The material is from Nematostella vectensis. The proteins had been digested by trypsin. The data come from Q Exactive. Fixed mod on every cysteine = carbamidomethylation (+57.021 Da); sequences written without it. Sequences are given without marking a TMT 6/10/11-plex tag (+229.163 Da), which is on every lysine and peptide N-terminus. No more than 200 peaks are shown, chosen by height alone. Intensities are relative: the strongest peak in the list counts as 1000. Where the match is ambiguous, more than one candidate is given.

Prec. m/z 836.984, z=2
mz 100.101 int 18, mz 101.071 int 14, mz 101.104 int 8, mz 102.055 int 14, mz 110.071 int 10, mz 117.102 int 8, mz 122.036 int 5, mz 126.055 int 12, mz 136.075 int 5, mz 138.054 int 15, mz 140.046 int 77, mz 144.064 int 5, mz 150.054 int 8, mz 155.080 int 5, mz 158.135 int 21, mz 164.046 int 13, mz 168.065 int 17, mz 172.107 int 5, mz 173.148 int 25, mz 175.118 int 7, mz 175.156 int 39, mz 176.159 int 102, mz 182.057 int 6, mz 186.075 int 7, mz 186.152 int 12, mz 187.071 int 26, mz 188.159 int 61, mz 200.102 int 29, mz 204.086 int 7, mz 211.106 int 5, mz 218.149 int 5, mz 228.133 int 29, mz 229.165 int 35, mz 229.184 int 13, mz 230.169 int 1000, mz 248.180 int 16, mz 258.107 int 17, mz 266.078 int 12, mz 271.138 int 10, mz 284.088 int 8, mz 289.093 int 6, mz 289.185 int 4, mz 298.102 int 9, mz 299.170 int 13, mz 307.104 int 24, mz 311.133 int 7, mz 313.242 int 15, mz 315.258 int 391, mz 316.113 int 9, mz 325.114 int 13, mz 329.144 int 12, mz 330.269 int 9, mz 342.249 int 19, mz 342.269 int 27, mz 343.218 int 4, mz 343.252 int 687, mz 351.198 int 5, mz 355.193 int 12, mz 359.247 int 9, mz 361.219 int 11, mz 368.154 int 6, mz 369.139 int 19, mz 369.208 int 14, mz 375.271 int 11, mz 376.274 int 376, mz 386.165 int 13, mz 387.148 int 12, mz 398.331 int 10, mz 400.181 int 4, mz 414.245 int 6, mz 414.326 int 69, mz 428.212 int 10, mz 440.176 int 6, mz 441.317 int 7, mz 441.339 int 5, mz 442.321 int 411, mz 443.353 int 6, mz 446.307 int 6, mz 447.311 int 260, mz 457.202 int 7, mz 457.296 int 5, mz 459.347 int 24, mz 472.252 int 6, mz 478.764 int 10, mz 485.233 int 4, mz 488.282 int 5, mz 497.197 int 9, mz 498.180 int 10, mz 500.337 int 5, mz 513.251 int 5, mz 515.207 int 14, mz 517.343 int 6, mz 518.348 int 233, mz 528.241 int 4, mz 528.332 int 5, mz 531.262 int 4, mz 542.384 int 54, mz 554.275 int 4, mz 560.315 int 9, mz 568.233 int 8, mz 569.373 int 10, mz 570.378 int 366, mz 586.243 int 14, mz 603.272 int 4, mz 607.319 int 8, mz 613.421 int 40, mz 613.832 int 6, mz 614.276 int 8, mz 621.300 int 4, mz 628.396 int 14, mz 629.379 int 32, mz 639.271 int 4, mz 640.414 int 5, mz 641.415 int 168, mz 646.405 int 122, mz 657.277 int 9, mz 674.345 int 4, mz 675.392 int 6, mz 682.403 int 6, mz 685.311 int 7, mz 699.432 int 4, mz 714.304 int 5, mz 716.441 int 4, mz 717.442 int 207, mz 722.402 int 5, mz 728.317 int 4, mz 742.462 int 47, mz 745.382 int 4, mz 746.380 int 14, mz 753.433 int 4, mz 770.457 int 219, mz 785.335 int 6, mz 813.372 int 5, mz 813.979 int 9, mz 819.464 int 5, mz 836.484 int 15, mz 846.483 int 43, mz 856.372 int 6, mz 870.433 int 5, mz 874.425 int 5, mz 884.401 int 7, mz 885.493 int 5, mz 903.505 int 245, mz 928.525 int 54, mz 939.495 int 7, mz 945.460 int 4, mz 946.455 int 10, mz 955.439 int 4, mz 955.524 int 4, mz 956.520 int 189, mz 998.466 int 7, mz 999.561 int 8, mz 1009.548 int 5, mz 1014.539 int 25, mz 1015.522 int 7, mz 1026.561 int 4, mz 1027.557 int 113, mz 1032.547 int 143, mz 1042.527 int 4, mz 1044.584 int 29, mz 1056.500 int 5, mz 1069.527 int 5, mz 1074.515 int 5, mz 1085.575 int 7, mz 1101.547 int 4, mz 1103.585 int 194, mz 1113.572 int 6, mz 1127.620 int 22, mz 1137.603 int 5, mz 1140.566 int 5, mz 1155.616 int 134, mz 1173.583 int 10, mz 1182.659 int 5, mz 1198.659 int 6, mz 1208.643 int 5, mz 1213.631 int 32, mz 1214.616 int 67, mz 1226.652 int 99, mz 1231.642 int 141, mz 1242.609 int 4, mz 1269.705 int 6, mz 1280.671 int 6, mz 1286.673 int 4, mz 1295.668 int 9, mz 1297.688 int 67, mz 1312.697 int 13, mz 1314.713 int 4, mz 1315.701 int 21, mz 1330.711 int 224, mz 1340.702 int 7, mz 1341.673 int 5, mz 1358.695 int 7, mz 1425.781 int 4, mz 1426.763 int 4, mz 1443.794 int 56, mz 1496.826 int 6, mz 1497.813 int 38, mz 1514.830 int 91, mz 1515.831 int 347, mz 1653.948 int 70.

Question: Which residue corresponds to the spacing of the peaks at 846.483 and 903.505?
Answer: Subtraction gives 57.022, which matches the residue mass of glycine (G) (57.021).

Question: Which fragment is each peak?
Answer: Imm-Q 101.07; Imm-E 102.06; internal QA-CO 172.11; internal EG 187.07; internal QA 200.10; internal VQ 228.13; cleaved tag 230.17; internal AEG 258.11; internal AQA 271.14; internal EGE-H2O 298.10; internal VQA 299.17; internal QAE-H2O 311.13; a1 315.26; internal EGE 316.11; internal QAE 329.14; b1 343.25; y1-NH3 359.25; y1 376.27; internal QAEG 386.17; internal AEGE 387.15; internal EAQA 400.18; a2 414.33; internal VQAE 428.21; b2 442.32; y2 447.31; y3-H2O 500.34; y3 518.35; a3 542.38; b3 570.38; y10-H2O^2+ 607.32; a4 613.42; y4-H2O 628.40; y4-NH3 629.38; b4 641.42; y4 646.41; y5 717.44; a5 742.46; b5-NH3 753.43; b5 770.46; y6 846.48; y7-H2O 885.49; y7 903.51; a7 928.53; b7-NH3 939.50; b7 956.52; a8 999.56; b8-H2O 1009.55; y8-H2O 1014.54; y8-NH3 1015.52; b8 1027.56; y8 1032.55; y9-H2O 1085.58; y9 1103.59; a9 1127.62; b9-H2O 1137.60; b9 1155.62; a10 1198.66; b10-H2O 1208.64; y10-H2O 1213.63; y10-NH3 1214.62; b10 1226.65; y10 1231.64; b11-NH3 1280.67; b11 1297.69; y11-H2O 1312.70; y11 1330.71

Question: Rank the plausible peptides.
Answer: IVQAEGEAQAAK
Reliability: 0.99

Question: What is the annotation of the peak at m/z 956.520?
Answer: Peak m/z 956.520 -> b7: the first 7 residues (IVQAEGE), charge 1+.

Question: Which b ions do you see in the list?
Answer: b1, b2, b3, b4, b5, b7, b8, b9, b10 and b11.